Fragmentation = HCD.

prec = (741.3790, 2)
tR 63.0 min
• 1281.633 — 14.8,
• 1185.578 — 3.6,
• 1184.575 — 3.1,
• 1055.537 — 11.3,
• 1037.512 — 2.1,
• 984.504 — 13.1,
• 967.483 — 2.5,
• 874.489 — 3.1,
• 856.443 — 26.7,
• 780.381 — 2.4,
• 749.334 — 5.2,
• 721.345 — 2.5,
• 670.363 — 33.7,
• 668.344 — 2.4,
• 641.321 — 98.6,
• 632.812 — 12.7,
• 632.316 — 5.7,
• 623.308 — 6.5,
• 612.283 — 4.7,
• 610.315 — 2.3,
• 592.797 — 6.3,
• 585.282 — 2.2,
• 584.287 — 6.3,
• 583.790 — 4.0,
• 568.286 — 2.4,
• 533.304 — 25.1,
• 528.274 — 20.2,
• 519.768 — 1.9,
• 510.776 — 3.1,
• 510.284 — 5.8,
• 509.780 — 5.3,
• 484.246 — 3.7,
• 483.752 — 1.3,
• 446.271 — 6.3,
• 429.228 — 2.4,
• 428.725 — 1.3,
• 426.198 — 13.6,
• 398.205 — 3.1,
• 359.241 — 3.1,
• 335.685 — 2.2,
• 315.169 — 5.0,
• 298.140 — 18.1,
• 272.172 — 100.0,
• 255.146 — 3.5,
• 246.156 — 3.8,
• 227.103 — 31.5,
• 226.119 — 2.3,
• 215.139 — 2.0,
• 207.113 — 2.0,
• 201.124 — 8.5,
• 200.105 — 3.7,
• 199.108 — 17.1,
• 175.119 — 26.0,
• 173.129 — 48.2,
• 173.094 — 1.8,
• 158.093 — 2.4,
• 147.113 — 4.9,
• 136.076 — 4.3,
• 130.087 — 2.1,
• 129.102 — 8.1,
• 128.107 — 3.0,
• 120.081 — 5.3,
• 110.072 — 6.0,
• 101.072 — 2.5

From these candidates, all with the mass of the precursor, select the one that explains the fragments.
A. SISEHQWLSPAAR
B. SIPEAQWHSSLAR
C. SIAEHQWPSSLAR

SIPEAQWHSSLAR, labeled B. The number of matched b and y ions is 5 for A, 17 for B and 8 for C.

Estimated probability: 0.99
Labelled peaks:
641.321: y11(2+)
173.129: a2
670.363: y6
227.103: internal PE
856.443: y7
175.119: y1
533.304: y5
528.274: y9(2+)
298.140: internal PEA
199.108: internal PE-28
1281.633: y11
426.198: internal PEAQ
984.504: y8
632.812: y11-17(2+)
1055.537: y9
201.124: b2
446.271: y4
592.797: y10(2+)
584.287: y10-17(2+)
110.072: imm H
632.316: y11-18(2+)
749.334: internal PEAQWH
583.790: y10-18(2+)
246.156: y2
200.105: internal AQ
484.246: y8-17(2+)
1185.578: y10 iso1
1184.575: y10
359.241: y3
101.072: imm Q
967.483: y8-17
158.093: y1-17
335.685: y6(2+)
483.752: y8-18(2+)
428.725: y7(2+)